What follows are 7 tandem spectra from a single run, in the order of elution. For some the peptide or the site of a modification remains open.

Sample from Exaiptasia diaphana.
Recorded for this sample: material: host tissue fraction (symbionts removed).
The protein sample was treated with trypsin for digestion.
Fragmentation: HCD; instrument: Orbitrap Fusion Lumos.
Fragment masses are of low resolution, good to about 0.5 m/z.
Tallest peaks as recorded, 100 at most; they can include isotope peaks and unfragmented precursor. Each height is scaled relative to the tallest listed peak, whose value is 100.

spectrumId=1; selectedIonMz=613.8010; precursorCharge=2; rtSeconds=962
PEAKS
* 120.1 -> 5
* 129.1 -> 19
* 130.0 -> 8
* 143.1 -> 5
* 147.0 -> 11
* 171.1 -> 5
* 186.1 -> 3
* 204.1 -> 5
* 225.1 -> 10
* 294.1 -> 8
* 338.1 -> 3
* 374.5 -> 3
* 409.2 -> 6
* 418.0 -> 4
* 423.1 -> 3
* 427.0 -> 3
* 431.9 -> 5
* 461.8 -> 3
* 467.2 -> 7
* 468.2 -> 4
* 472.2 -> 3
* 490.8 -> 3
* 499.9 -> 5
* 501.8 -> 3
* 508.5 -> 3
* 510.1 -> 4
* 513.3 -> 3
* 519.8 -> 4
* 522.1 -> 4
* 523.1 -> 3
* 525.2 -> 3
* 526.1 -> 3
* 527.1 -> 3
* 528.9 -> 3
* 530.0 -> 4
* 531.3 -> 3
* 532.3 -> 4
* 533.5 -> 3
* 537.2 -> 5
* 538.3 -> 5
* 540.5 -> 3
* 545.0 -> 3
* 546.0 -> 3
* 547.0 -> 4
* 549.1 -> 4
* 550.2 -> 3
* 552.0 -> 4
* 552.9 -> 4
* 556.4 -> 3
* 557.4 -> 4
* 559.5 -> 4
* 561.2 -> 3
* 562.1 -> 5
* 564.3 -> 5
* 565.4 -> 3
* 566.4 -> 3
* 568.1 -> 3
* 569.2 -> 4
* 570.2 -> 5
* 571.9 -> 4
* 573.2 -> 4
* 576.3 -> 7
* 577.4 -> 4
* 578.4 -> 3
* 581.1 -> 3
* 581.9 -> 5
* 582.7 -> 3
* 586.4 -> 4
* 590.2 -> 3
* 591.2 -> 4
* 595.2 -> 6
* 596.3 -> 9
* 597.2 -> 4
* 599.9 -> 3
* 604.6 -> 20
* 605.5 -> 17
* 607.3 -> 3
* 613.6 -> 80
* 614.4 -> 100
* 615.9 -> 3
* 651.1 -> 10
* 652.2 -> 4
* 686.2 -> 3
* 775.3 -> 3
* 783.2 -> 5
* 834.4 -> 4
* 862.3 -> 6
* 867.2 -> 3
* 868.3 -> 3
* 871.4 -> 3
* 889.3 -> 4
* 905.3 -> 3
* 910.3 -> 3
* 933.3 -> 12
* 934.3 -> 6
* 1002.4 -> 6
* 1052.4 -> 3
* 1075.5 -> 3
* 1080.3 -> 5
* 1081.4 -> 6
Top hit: VH(+57.02)DQNPNAFK (confidence 50%); alternatively another sequence or form (confidence 50%)
Interpreted peaks:
120.1  Imm-F
129.1  y1-H2O
147.0  y1
294.1  b2 or y2
409.2  b3
537.2  b4
564.3  y9^2
576.3  y5
604.6  p-H2O^2
651.1  b5
652.2  b5 M+1
862.3  b7
933.3  b8 or y8
1080.3  b9

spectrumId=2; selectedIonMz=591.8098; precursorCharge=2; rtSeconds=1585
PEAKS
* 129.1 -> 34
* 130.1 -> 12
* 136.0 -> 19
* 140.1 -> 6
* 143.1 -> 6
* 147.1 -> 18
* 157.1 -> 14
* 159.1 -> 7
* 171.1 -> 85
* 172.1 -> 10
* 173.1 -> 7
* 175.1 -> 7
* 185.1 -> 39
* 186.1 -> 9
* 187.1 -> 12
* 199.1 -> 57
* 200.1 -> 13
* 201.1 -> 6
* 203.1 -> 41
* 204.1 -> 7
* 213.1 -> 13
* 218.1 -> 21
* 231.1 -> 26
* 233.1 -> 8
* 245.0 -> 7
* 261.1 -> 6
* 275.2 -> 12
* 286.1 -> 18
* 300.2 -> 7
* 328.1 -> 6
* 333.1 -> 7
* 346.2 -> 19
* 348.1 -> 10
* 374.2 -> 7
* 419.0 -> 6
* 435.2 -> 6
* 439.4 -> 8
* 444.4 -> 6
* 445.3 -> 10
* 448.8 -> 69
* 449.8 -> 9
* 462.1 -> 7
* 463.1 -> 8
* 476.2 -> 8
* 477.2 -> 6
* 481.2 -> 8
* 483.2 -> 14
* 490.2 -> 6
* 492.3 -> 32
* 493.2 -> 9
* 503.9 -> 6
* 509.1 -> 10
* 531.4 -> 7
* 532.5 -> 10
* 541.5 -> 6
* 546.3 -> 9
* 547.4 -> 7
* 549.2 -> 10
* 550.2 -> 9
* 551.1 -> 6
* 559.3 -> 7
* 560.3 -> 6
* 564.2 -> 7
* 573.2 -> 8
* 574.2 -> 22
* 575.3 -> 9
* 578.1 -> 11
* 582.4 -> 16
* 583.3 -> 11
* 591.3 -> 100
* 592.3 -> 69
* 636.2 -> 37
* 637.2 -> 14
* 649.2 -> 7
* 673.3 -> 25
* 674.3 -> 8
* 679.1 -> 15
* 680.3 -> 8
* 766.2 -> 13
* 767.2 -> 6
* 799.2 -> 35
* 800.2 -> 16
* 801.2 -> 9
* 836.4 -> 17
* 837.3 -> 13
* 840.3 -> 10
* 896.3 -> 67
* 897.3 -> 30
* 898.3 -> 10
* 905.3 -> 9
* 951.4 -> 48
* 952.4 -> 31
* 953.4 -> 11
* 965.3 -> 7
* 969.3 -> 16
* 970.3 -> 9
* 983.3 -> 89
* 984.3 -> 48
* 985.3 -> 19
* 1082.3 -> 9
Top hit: TEDYVEAVKK as its M+1 isotope (confidence 99%)
Modified residues: none
Chemical formula: C52H84N12O19
Explained intensity: 21%
Interpreted peaks:
129.1  y1-H2O
136.0  Imm-Y
147.1  y1
203.1  a2
231.1  b2
275.2  y2
346.2  b3
374.2  y3
445.3  y4
476.2  y8^2
509.1  b4
574.2  y5
575.3  y5 M+1
582.4  p-H2O^2
673.3  y6
674.3  y6 M+1
836.4  y7
951.4  y8
952.4  y8 M+1

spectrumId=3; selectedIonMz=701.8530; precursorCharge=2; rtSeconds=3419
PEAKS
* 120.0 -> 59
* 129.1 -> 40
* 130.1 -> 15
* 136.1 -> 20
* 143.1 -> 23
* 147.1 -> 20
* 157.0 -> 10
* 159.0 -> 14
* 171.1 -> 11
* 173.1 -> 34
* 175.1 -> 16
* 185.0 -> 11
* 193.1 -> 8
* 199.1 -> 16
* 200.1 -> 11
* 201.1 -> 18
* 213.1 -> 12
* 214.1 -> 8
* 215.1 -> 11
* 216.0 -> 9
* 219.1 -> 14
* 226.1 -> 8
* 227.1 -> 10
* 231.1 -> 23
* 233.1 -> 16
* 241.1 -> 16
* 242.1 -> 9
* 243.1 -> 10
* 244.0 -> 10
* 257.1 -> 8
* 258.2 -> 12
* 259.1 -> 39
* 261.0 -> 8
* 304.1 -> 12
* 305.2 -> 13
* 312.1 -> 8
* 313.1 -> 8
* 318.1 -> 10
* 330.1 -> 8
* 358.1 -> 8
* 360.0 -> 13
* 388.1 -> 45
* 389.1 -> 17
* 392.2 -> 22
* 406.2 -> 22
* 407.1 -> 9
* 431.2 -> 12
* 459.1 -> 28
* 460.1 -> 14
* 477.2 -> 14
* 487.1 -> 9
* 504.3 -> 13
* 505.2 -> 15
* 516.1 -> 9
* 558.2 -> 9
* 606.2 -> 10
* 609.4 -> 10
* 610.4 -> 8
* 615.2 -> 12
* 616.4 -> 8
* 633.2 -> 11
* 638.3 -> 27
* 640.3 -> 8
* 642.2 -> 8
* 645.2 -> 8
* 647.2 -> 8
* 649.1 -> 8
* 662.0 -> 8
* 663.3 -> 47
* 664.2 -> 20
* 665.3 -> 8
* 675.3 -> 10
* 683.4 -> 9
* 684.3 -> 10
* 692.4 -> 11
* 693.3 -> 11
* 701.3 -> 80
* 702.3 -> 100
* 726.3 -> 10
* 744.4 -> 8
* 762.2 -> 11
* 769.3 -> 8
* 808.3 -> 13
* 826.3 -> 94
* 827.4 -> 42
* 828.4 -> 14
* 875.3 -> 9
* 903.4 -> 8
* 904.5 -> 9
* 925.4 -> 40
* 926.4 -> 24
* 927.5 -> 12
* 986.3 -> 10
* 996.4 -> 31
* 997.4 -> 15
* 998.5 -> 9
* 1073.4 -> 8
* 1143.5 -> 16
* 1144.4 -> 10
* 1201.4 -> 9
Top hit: EEFAVYGTISSAK as its M+1 isotope (confidence 99%)
Modified residues: none
Chemical formula: C63H96N14O22
Explained intensity: 47%
Interpreted peaks:
120.0  Imm-F
129.1  y1-H2O
136.1  Imm-Y
147.1  y1
201.1  y2-NH3
231.1  a2
241.1  b2-H2O
259.1  b2
305.2  y3
388.1  b3-H2O
389.1  b3-H2O M+1
392.2  y4
406.2  b3
459.1  b4-H2O
477.2  b4
505.2  y5
558.2  b5-H2O
606.2  y6
645.2  y7-H2O
663.3  y7
664.2  y7 M+1
692.4  p-H2O^2
808.3  y8-H2O
826.3  y8
827.4  y8 M+1
925.4  y9
926.4  y9 M+1
996.4  y10
997.4  y10 M+1
1143.5  y11
1144.4  y11 M+1

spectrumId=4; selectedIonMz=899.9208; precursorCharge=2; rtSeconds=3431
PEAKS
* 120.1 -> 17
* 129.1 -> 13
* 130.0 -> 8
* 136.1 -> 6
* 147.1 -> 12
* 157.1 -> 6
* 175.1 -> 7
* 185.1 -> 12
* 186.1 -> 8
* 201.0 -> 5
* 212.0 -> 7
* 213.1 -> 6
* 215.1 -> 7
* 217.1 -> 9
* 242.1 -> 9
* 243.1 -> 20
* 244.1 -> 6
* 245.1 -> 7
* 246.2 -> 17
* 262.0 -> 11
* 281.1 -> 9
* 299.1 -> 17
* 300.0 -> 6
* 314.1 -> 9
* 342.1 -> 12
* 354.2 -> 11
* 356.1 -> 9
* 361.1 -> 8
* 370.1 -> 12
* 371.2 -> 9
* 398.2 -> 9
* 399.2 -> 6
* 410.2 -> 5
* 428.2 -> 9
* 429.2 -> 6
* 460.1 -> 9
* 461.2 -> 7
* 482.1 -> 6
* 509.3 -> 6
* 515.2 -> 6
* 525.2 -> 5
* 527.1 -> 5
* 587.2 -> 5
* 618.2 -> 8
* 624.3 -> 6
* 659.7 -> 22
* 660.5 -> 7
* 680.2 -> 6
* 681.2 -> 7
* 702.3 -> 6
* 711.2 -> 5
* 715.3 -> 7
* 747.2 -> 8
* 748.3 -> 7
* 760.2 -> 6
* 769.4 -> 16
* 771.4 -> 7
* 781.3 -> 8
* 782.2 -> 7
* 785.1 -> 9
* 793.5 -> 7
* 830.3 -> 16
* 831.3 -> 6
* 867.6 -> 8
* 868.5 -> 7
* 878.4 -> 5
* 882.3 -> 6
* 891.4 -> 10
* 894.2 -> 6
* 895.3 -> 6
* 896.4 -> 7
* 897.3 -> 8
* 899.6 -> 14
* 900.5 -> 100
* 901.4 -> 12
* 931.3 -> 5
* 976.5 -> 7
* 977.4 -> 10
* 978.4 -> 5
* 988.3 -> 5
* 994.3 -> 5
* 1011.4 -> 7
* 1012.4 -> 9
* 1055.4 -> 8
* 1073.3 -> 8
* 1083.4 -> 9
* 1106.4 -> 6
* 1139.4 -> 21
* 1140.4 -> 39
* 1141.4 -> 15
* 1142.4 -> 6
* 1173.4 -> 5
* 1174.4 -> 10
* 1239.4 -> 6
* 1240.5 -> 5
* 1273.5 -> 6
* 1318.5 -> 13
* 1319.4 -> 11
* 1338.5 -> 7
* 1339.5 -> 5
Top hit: FNPSNVGADDTGYVDVK as its M+1 isotope (confidence 95%)
Modified residues: none
Chemical formula: C78H116N20O29
Explained intensity: 17%
Interpreted peaks:
129.1  y1-H2O
136.1  Imm-Y
147.1  y1
245.1  b2-NH3
246.2  y2
262.0  b2
342.1  b3-NH3
361.1  y3
428.2  b4-H2O
460.1  y4
680.2  y6
781.3  y7
896.4  y8
1011.4  y9
1139.4  y11
1338.5  b13
1339.5  b13 M+1

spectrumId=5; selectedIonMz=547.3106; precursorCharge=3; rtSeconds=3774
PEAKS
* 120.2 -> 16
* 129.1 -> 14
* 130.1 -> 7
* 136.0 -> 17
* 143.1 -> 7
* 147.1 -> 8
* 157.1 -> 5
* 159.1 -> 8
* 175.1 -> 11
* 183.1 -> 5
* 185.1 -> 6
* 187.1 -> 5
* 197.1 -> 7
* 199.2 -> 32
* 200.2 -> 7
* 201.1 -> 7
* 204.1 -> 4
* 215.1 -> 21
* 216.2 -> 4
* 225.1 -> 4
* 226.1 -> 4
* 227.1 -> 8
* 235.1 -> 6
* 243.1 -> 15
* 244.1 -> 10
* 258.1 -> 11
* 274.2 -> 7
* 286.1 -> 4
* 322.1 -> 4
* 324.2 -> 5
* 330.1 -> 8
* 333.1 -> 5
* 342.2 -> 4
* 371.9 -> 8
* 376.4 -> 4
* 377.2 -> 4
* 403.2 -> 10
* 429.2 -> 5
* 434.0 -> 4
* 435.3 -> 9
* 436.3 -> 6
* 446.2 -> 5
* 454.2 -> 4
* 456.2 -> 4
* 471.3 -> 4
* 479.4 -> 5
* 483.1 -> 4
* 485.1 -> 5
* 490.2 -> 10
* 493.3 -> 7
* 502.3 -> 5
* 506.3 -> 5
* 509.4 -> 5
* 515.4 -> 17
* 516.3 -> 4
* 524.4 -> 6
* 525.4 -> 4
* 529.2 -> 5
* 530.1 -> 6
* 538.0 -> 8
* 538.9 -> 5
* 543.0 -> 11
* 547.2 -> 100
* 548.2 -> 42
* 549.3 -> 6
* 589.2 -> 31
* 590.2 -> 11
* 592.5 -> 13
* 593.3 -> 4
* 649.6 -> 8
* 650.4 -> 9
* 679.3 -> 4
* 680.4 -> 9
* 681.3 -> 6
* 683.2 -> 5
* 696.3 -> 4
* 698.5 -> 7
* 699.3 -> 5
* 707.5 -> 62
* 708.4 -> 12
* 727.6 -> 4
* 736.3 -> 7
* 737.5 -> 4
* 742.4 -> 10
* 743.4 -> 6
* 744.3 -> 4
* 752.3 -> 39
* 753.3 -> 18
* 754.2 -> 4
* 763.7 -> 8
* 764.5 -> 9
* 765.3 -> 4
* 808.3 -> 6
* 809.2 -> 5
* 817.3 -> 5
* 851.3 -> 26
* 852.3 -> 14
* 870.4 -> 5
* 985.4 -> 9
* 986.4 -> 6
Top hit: LIDDVVDKH(+57.02)ILFR (confidence 75%); alternatively another sequence or form (confidence 25%)
Interpreted peaks:
120.2  Imm-F
157.1  y1-H2O
175.1  y1
199.2  a2
227.1  b2
322.1  y2
342.2  b3
371.9  y5^2
435.3  y3
493.3  y7^2
543.0  y8^2
592.5  y9^2
707.5  y11^2
742.4  y5
743.4  y5 M+1
870.4  y6
985.4  y7
986.4  y7 M+1

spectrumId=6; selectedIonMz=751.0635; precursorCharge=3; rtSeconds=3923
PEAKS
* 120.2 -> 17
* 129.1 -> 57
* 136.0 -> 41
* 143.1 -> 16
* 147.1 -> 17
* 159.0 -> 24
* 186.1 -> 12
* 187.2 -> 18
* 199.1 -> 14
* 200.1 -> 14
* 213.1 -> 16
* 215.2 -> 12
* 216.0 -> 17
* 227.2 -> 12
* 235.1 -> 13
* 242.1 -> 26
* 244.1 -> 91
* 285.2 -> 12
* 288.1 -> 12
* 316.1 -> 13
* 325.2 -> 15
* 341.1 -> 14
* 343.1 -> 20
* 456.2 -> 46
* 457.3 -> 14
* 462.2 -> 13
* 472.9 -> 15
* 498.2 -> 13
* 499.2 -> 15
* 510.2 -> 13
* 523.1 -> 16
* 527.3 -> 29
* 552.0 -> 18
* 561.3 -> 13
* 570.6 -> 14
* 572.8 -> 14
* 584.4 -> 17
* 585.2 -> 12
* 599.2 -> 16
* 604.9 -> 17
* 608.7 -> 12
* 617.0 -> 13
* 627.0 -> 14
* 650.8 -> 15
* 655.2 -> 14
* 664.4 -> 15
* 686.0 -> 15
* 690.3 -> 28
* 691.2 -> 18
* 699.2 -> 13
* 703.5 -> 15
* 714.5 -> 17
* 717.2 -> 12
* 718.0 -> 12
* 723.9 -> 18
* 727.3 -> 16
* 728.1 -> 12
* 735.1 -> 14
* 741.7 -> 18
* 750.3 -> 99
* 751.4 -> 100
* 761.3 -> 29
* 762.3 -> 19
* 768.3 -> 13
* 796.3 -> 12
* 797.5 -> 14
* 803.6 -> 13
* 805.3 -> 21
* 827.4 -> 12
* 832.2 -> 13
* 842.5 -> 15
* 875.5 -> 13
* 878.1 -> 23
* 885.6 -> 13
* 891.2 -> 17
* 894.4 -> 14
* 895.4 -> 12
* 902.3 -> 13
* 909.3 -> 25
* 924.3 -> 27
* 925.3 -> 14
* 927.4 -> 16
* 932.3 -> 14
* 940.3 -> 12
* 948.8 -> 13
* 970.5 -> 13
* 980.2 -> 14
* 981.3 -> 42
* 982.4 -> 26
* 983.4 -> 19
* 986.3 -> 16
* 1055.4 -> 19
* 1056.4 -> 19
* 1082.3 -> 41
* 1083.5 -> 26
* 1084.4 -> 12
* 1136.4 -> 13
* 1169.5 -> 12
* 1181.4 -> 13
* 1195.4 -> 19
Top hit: IKTPTGELSQITGYAYAPDPK as its M+1 isotope (confidence 99%)
Modified residues: none
Chemical formula: C102H160N24O33
Explained intensity: 33%
Interpreted peaks:
129.1  y1-H2O
136.0  Imm-Y
147.1  y1
242.1  b2
244.1  y2
325.2  b3-H2O
343.1  b3
456.2  y4
457.3  y4 M+1
527.3  y5
690.3  y6
727.3  b7
761.3  y7
924.3  y8
925.3  y8 M+1
927.4  b9
981.3  y9
982.4  y9 M+1
1055.4  b10
1082.3  y10
1083.5  y10 M+1
1195.4  y11

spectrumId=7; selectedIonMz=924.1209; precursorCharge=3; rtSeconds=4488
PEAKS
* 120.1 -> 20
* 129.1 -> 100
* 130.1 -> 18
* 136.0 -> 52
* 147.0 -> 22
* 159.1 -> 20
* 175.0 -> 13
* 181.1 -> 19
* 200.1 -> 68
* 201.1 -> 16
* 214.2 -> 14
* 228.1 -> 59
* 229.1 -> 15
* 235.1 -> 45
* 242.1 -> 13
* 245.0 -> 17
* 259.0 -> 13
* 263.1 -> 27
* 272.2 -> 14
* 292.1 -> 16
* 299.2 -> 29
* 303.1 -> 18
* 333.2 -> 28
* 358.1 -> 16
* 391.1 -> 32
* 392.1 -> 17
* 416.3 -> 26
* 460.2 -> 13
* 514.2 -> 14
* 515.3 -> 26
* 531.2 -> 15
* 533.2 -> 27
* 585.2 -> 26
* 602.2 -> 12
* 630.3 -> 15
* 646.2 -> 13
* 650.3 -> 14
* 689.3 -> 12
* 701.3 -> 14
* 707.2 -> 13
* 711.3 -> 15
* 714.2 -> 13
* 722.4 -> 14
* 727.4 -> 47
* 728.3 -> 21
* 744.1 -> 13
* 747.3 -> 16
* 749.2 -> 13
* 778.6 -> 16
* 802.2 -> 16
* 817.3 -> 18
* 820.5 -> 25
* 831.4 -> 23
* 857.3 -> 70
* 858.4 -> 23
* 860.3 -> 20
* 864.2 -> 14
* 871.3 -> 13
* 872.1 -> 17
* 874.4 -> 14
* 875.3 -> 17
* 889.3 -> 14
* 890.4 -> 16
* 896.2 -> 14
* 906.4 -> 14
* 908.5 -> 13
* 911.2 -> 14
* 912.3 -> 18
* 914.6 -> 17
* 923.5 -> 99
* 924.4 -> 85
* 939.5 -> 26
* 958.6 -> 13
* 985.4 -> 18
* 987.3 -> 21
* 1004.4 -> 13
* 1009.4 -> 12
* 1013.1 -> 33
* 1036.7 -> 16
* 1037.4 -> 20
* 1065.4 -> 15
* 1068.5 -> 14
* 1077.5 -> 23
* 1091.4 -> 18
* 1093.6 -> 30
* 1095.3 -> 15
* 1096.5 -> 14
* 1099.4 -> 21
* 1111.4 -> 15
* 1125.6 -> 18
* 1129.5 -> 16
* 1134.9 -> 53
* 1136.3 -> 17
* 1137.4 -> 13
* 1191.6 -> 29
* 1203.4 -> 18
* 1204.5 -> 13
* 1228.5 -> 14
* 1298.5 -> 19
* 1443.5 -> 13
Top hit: (+57.02)-VAATNALC(+57.02)DQLIGTGHSDAATIAEWK (confidence 75%); alternatively another sequence or form (confidence 25%)
Interpreted peaks:
129.1  a1 or y1-H2O
147.0  y1
159.1  Imm-W
200.1  a2
228.1  b2
299.2  b3
333.2  y2
514.2  b5
515.3  y4-H2O
533.2  y4
585.2  b6
646.2  y5
722.4  y14^2
747.3  y6
889.3  y8
1004.4  y9
1037.4  y19^2
1091.4  y10
1093.6  y20^2
1129.5  y21^2
1228.5  y11